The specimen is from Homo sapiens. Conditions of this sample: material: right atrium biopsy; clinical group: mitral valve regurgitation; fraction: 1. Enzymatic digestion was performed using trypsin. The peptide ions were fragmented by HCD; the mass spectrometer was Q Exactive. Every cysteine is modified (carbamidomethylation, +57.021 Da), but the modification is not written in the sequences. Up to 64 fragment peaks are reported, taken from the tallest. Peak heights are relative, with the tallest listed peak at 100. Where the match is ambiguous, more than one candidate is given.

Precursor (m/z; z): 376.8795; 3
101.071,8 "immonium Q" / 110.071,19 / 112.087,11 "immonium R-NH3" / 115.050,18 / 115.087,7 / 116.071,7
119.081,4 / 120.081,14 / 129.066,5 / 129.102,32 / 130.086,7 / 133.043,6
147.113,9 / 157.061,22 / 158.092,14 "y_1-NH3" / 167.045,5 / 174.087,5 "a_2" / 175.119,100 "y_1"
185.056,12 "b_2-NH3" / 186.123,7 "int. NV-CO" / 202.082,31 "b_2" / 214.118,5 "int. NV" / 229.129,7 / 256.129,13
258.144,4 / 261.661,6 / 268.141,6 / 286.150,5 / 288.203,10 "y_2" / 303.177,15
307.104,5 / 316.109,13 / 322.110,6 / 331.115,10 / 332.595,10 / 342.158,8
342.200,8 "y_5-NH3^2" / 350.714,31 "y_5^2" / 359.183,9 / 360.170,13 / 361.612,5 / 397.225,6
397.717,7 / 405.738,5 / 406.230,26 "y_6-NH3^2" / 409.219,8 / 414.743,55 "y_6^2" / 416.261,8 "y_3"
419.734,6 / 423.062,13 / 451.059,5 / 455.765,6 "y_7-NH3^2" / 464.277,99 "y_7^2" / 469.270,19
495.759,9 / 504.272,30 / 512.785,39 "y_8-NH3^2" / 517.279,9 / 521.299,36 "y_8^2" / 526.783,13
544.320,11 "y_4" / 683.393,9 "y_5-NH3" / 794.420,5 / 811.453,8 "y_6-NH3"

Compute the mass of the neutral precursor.
1127.617 Da, where the mass equals 3 times (m/z − 1.00728).

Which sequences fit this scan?
SNVQRQQIR
Conf.: very high, 99%

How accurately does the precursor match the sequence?
Theoretical m/z = 376.8793, thus error = +0.6 ppm.

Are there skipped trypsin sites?
Yes: after R5 (1 in all).

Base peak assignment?
The ion y_1 gives the peak at m/z 175.119; it corresponds to the last residue (R), charge 1+.